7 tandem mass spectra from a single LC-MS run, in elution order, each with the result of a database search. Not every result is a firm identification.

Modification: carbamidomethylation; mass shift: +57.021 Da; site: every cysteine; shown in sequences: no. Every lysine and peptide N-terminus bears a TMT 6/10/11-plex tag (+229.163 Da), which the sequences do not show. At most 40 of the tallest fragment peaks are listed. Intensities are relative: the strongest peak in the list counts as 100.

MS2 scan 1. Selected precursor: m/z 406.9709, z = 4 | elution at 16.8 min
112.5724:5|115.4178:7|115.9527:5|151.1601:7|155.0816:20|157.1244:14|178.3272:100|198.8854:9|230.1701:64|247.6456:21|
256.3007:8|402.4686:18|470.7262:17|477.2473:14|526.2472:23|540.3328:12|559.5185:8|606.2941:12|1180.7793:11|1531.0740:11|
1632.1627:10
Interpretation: unassigned

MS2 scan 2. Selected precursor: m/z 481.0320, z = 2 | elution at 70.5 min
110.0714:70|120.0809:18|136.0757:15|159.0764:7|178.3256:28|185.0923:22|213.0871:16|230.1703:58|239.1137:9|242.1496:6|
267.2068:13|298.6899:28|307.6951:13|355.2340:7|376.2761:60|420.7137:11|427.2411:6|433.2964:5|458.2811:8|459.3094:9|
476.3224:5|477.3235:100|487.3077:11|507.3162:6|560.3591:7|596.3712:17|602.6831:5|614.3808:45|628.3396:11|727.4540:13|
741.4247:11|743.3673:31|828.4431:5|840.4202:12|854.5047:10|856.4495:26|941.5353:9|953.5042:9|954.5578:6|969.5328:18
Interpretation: unknown

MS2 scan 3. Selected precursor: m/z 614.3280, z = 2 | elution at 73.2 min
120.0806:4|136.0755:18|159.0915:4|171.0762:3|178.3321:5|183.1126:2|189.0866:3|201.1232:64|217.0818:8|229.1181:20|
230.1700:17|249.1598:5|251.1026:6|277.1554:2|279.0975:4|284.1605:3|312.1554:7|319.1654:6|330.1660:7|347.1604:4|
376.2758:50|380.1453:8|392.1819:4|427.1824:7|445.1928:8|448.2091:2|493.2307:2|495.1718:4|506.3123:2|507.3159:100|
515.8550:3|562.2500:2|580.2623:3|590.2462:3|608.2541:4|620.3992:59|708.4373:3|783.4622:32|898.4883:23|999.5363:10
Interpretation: unknown

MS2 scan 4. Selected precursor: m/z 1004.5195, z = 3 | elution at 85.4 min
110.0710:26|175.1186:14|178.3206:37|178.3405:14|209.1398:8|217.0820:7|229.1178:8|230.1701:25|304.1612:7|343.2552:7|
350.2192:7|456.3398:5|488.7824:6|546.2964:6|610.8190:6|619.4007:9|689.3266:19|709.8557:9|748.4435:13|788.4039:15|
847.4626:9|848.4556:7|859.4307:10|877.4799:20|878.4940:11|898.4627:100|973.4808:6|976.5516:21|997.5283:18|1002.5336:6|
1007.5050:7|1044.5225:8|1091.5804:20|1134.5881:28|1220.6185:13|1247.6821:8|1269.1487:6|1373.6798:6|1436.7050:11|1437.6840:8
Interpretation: no reliable match
Seems to contain ions of: ILYEEVDESEVEVIHVPSPALEER (3+), giving y1 175.1186, y2 304.1612, b2 456.3398, b3 619.4007, b4 748.4435, y8 898.4627, b6 976.5516, y9 997.5283, b7 1091.5804, y10 1134.5881, b8 1220.6185, y11 1247.6821, b10 1436.7050

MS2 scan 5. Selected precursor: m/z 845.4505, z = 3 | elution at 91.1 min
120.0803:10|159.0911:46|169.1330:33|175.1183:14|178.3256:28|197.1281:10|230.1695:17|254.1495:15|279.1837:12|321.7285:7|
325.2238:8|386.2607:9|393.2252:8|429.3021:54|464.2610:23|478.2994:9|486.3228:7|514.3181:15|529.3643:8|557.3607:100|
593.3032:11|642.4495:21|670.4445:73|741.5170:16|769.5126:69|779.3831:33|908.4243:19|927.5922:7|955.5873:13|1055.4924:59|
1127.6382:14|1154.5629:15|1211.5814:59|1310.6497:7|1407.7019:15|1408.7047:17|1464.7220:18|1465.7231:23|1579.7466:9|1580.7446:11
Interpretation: no confident match

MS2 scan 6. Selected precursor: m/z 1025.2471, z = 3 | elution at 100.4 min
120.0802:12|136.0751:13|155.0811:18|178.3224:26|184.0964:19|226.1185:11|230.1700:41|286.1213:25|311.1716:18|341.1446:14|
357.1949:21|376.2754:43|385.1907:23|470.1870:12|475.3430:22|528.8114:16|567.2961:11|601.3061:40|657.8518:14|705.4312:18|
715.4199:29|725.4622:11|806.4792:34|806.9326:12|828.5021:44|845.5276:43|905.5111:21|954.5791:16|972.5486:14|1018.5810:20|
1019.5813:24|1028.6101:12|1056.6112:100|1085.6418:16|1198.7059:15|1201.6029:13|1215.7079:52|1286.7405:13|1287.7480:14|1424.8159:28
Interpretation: none found

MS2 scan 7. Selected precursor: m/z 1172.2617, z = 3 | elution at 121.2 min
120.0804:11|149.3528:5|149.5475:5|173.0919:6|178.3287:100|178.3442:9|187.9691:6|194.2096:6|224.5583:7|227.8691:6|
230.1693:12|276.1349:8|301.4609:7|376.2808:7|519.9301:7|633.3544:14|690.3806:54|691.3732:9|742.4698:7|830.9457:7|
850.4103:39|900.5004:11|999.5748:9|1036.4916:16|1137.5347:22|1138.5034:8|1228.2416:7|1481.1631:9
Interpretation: no confident match

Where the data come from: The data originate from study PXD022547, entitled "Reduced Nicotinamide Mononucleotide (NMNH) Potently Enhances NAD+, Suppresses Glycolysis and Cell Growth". Sample species: Homo sapiens. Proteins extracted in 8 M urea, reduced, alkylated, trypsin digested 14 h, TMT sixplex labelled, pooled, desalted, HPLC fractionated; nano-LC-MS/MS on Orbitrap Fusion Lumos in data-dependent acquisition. Conditions of this sample: material: cultured cells. Digestion protease: trypsin. Mass spectrometer Orbitrap Fusion Lumos, fragmentation HCD.